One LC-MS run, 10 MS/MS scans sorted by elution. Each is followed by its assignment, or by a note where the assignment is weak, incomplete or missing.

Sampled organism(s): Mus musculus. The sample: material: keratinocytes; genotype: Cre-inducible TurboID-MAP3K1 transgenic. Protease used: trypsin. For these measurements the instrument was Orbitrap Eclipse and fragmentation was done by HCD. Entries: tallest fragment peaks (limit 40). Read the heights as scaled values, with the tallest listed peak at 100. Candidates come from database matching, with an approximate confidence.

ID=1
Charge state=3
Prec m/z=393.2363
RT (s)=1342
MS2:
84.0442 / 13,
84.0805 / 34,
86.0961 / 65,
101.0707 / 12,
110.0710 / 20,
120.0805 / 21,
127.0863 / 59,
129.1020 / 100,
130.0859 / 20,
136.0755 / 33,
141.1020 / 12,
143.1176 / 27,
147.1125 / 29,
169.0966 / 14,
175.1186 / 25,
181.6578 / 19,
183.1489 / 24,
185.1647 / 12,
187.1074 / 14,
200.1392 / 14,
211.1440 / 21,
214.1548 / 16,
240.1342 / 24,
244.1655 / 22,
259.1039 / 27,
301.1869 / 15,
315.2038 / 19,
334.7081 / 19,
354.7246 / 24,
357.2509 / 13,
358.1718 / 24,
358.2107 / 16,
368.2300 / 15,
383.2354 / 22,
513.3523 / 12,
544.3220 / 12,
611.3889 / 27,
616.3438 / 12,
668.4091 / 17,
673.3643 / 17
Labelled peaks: -
Peptide call: no confident match

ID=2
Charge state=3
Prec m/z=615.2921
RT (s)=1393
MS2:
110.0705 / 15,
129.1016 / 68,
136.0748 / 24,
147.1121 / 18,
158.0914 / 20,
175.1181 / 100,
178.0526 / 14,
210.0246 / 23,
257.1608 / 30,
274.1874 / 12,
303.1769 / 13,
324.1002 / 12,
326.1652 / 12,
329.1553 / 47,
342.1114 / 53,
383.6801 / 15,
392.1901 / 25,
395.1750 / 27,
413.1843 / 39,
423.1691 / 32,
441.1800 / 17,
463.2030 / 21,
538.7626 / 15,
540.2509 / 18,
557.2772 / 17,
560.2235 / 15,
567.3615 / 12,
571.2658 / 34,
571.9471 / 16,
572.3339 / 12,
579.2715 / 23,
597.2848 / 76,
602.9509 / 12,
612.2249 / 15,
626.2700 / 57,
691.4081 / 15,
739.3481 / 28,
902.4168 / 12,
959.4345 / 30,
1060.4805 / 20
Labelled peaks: immonium Y (136.0748); y1-NH3 (158.0914); y1 (175.1181); y2 (303.1769); int(YC(+57.02)) (324.1002); b6-NH3++ (326.1652); b3 (329.1553); b7-NH3++ (383.6801); b7++ (392.1901); y3 (463.2030); b5 (540.2509); y4 (626.2700); y5 (739.3481); y6 (902.4168); y7 (959.4345); y8 (1060.4805)
Peptide call: GRDPNKDTGYIYC(+57.02)QR isolated at M+1
ID confidence: 99%
Molecular formula: C77H119N25O26S | Organism: Mus musculus

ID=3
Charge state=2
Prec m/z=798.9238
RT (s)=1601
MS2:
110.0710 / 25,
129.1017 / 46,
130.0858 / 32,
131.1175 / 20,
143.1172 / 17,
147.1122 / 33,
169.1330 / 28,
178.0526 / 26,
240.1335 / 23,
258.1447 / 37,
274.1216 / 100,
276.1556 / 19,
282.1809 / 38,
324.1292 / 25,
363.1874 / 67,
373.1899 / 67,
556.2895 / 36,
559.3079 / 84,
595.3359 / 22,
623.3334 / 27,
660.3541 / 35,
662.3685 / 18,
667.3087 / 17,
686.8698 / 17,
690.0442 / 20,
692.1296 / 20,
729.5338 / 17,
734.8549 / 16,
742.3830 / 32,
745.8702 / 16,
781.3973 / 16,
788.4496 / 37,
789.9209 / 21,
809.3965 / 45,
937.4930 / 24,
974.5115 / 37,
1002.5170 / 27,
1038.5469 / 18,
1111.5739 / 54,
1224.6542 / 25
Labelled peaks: immonium H (110.0710); y1-H2O (129.1017); y1-NH3 (130.0858); y1 (147.1122); y2-H2O (258.1447); b2 (274.1216); y2 (276.1556); int(HE(+57.02)) (324.1292); y3 (363.1874); b3 (373.1899); y9++ (556.2895); y5 (559.3079); a5 (595.3359); b5 (623.3334); y6 (660.3541); y11++ (662.3685); y12++ (742.3830); a6 (781.3973); y7 (788.4496); p-H2O++ (789.9209); b6 (809.3965); b7 (937.4930); y8 (974.5115); b8 (1038.5469); y9 (1111.5739); y10 (1224.6542)
Peptide call: LC(+57.02)VLHE(+57.02)KTPVSEK
ID confidence: 75%
Next best: none of these (confidence 25%)

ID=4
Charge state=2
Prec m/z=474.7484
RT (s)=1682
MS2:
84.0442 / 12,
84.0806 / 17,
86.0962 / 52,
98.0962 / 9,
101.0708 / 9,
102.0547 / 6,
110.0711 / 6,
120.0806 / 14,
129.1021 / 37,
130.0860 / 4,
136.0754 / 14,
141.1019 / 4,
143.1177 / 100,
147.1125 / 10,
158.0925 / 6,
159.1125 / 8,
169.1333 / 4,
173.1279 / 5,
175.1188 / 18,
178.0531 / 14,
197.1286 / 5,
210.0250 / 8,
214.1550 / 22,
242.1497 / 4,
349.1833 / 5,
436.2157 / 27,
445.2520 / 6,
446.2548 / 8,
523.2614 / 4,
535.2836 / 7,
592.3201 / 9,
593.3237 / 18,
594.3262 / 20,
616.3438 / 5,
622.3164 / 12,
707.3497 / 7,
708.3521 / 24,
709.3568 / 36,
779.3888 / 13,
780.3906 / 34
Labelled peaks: immonium L/I (86.0962); immonium F (120.0806); a1 (143.1177); y1-NH3 (158.0925); y1 (175.1188); a2 (214.1550); b2 (242.1497); y5 (445.2520); y6 (592.3201); y7 (707.3497)
Peptide call: (+57.02)-IADFGAAAR
ID confidence: 70%
Next best: none of these (confidence 30%)

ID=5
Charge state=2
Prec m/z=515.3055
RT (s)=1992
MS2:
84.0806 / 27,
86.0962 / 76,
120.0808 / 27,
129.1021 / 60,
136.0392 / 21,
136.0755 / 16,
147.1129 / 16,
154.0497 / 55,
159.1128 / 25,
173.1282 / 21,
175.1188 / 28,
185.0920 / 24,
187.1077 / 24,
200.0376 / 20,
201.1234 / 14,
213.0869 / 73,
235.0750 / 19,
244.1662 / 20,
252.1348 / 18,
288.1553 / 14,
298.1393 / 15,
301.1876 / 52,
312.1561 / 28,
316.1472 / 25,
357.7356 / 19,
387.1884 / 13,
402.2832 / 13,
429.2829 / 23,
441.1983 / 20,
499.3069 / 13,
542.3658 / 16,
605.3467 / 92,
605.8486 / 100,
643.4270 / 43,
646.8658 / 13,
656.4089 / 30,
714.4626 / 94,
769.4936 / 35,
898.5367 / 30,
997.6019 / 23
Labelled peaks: immonium K-NH3 (84.0806); immonium L/I (86.0962); y1 (175.1188); a3 (288.1553); b3-H2O (298.1393); b3 (316.1472); y6++ (357.7356); b4 (387.1884); y3 (402.2832); y5 (643.4270); y6 (714.4626)
Peptide call: (+27.99)-STVAQLVKR
ID confidence: 60%
Next best: S(+27.99)TVAQLVKR (confidence 20%); ST(+27.99)VAQLVKR (confidence 10%)
Localization is not certain.
Organism: Mus musculus

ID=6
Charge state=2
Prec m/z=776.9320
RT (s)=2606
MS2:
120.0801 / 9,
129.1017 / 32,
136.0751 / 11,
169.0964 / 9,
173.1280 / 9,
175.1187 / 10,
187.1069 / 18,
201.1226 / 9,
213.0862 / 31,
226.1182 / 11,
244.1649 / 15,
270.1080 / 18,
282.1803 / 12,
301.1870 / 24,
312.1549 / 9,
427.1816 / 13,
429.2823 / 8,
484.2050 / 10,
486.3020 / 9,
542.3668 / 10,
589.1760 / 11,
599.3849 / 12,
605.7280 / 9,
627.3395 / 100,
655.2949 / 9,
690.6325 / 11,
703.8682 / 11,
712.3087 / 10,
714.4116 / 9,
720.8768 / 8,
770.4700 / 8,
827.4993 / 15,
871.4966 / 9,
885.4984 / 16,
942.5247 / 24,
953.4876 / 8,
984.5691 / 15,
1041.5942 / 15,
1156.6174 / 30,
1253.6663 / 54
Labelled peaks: y1-H2O (129.1017); b2-H2O (169.0964); int(SL-CO) (173.1280); b2 (187.1069); int(SL) (201.1226); int(PD) (213.0862); y2 (244.1649); b3-H2O (282.1803); y3 (301.1870); int(PDV) (312.1549); int(PDVD) (427.1816); y4 (486.3020); y5 (599.3849); y11++ (627.3395); int(PDVDLD) (655.2949); y6 (714.4116); y7 (827.4993); y8 (942.5247); y9 (1041.5942); y10 (1156.6174); y11 (1253.6663)
Peptide call: VSLPDVDLDLK(+57.02)GPK
ID confidence: 35%
Next best: VSLPDVDLD(+57.02)LKGPK (confidence 35%); none of these (confidence 30%)
Localization is not certain.

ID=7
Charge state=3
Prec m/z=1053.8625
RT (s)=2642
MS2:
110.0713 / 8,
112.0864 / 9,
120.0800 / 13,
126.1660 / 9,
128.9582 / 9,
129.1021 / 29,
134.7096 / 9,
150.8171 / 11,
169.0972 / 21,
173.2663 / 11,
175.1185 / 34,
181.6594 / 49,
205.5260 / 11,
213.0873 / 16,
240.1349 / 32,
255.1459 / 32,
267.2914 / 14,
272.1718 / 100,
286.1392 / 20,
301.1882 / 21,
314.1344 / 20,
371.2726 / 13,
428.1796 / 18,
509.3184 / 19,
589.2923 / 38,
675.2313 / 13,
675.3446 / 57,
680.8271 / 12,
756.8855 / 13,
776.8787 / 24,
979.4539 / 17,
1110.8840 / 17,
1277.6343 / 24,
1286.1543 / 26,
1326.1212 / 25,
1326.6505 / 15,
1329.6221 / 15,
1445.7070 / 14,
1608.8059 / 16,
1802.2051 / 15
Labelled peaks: immonium R-NH3 (112.0864); immonium F (120.0800); b2 (169.0972); y1 (175.1185); b3 (240.1349); y2-NH3 (255.1459); y2 (272.1718); b5 (509.3184); y5 (589.2923); y11++ (675.3446); y8 (979.4539)
Peptide call: APAIRPGGTLGLSETADSDTRLFQDSTEPR isolated at M+1
ID confidence: 90%
Molecular formula: C133H216N40O49 | Organism: Mus musculus

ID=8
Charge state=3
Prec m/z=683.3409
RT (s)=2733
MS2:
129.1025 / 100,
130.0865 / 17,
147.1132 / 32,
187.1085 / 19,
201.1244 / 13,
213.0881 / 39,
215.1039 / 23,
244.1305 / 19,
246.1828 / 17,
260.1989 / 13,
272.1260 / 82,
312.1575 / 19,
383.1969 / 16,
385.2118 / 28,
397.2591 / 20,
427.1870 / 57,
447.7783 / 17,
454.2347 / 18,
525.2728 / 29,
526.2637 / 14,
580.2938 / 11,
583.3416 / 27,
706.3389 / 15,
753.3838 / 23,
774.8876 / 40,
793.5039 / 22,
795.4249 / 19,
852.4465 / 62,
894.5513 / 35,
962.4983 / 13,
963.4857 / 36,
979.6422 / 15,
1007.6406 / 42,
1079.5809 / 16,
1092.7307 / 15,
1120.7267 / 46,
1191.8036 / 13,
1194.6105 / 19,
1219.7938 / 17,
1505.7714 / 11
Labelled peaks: a1 (129.1025); y1-NH3 (130.0865); y1 (147.1132); int(DV-CO) (187.1085); int(IS) (201.1244); int(PD) (213.0881); int(DV) (215.1039); a2 (244.1305); y2 (260.1989); b2 (272.1260); int(PDV) (312.1575); int(APDV) (383.1969); b3 (385.2118); y3 (397.2591); int(PDVD) (427.1870); b4-H2O (454.2347); b5-H2O (525.2728); y4 (583.3416); y13++ (753.3838); y6 (795.4249); y7 (852.4465); y8-H2O (962.4983); y8-NH3 (963.4857); y9 (1079.5809); y10 (1194.6105); y13 (1505.7714)
Peptide call: (+57.02)-VDISAPDVDVQGPDWHLK
ID confidence: 55%
Next best: VD(+57.02)ISAPDVDVQGPDWHLK (confidence 15%); none of these (confidence 30%)
Localization is not certain.

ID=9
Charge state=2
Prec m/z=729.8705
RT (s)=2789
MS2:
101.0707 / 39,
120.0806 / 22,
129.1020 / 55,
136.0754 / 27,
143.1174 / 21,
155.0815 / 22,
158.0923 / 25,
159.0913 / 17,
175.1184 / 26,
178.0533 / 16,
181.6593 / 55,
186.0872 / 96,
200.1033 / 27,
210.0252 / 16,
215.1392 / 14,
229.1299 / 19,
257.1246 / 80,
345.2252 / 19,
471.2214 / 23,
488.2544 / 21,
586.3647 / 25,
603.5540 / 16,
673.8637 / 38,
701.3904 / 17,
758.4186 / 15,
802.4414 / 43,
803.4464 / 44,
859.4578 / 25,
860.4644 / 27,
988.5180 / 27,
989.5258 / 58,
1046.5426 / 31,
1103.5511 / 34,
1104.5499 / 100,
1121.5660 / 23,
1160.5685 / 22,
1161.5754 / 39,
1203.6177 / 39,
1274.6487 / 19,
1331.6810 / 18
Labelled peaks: a1 (101.0707); a2 (158.0923); immonium W (159.0913); y1 (175.1184); b2 (186.0872); a3 (229.1299); b3 (257.1246); y3 (345.2252); b5 (471.2214); y5 (586.3647); y6 (701.3904); y7 (802.4414); y7 M+1 (803.4464); y8 (988.5180); y9 (1103.5511)
Peptide call: (+57.02)-AGAVDWTDQLGLR
ID confidence: 70%
Next best: none of these (confidence 30%)

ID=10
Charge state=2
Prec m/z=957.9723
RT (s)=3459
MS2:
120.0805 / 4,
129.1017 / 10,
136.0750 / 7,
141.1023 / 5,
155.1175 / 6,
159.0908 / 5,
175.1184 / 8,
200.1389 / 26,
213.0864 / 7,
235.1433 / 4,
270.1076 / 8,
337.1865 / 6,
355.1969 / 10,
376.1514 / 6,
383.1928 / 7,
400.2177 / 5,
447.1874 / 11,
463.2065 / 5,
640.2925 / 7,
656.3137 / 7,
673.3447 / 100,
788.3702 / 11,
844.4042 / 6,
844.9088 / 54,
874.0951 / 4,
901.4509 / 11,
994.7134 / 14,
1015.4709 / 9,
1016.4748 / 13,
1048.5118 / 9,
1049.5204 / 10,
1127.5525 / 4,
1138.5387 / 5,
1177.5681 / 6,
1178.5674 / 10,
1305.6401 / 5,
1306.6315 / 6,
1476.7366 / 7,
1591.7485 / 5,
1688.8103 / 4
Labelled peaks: immonium F (120.0805); y1 (175.1184); a2 (200.1389); int(PN(+0.98)) (213.0864); int(PN(+0.98)G) (270.1076); int(IPN(+0.98)G) (383.1928); y3 (463.2065); int(PN(+0.98)GLQE) (640.2925); y5-NH3 (656.3137); y5 (673.3447); y6 (788.3702); y14++ (844.4042); y7 (901.4509); y8 (1048.5118); y8 M+1 (1049.5204); b10 (1127.5525); y9 (1177.5681); y10 (1305.6401)
Peptide call: NIPN(+0.98)GLQEFLDPLC(+57.02)QR
ID confidence: 95%
Molecular formula: C83H131N23O27S | Organism: Mus musculus